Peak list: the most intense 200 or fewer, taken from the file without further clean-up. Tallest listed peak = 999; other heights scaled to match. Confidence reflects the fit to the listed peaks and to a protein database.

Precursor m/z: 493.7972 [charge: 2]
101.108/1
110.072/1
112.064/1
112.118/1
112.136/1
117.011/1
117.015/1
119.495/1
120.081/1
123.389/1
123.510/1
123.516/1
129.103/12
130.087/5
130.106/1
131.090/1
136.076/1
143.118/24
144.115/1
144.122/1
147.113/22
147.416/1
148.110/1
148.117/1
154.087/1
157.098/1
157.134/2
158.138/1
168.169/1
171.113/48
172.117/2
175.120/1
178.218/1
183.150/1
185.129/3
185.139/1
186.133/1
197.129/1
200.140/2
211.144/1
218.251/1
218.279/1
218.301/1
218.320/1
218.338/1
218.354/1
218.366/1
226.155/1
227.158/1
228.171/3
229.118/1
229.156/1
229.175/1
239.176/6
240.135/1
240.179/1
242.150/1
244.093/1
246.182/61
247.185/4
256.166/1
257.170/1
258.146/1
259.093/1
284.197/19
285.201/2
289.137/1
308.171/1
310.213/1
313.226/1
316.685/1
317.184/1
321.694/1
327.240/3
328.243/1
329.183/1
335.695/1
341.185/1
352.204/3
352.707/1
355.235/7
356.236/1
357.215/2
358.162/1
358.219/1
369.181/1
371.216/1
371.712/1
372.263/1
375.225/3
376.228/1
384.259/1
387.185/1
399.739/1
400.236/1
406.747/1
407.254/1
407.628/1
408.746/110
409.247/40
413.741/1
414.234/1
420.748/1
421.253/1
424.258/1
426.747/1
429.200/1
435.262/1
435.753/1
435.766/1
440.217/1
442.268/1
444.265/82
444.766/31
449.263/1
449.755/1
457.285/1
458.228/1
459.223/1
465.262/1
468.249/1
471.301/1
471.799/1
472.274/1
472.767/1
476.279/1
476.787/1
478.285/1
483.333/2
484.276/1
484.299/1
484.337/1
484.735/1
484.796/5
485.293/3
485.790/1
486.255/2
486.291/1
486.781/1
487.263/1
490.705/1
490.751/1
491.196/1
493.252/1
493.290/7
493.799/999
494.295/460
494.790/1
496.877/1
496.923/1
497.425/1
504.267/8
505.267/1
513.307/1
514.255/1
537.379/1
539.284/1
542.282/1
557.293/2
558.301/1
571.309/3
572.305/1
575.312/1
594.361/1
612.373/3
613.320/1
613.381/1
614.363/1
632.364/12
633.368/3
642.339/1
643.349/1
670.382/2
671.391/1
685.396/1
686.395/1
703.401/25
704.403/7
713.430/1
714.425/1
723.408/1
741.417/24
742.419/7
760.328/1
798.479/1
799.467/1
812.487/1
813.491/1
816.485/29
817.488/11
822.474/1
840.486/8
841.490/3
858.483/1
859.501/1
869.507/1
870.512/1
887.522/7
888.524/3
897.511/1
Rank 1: VALAKEEVK
Probability: 99%
Next best: none
Explained intensity: 77%; Cleavages seen: 8 of 8; Precursor neutral mass: 985.580 Da
Interpreted peaks:
147.113 → y1
246.182 → y2
375.225 → y3
504.267 → y4
632.364 → y5
316.685 → y5^2
703.401 → y6
352.204 → y6^2
816.485 → y7
408.746 → y7^2
887.522 → y8
444.265 → y8^2
171.113 → b2
284.197 → b3
355.235 → b4
483.333 → b5
612.373 → b6
741.417 → b7
371.216 → b7^2
840.486 → b8
420.748 → b8^2
129.103 → y1-H2O
130.087 → y1-NH3
228.171 → y2-H2O
229.156 → y2-NH3
357.215 → y3-H2O
486.255 → y4-H2O
308.171 → y5-NH3^2
685.396 → y6-H2O
798.479 → y7-H2O
399.739 → y7-H2O^2
869.507 → y8-H2O
435.262 → y8-H2O^2
435.753 → y8-NH3^2
594.361 → b6-H2O
723.408 → b7-H2O
822.474 → b8-H2O
143.118 → a2
327.240 → a4
812.487 → a8
484.796 → parent-H2O^2
493.799 → parent^2
157.134 → internal-AL-CO
185.129 → internal-AL
200.140 → internal-AK
229.118 → internal-EV
240.135 → internal-KE-H2O
256.166 → internal-ALA
258.146 → internal-KE
259.093 → internal-EE
313.226 → internal-LAK
329.183 → internal-AKE
358.162 → internal-EEV
384.259 → internal-ALAK
442.268 → internal-LAKE
458.228 → internal-AKEE
101.108 → imm(K)
130.106 → y1-H2O M+1
131.090 → y1-NH3 M+1
144.122 → a2 M+1
148.117 → y1 M+1
158.138 → internal-AL-CO M+1
172.117 → b2 M+1
186.133 → internal-AL M+1
229.175 → y2-H2O M+1
247.185 → y2 M+1
257.170 → internal-ALA M+1
285.201 → b3 M+1
317.184 → y5^2 M+1
328.243 → a4 M+1
352.707 → y6^2 M+1
356.236 → b4 M+1
358.219 → y3-H2O M+1
376.228 → y3 M+1
409.247 → y7^2 M+1
421.253 → b8^2 M+1
435.766 → y8-H2O^2 M+1
444.766 → y8^2 M+1
484.337 → b5 M+1
485.293 → parent-H2O^2 M+1
485.790 → parent-H2O^2 M+2
486.291 → parent-H2O^2 M+3
487.263 → y4-H2O M+1
505.267 → y4 M+1
613.381 → b6 M+1
633.368 → y5 M+1
686.395 → y6-H2O M+1
704.403 → y6 M+1
742.419 → b7 M+1
813.491 → a8 M+1
817.488 → y7 M+1
841.490 → b8 M+1
870.512 → y8-H2O M+1
888.524 → y8 M+1

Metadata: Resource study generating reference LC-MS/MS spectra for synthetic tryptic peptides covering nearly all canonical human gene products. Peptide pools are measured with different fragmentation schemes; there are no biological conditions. Fragmentation: HCD. No biological sample was used; the peptides were synthesised.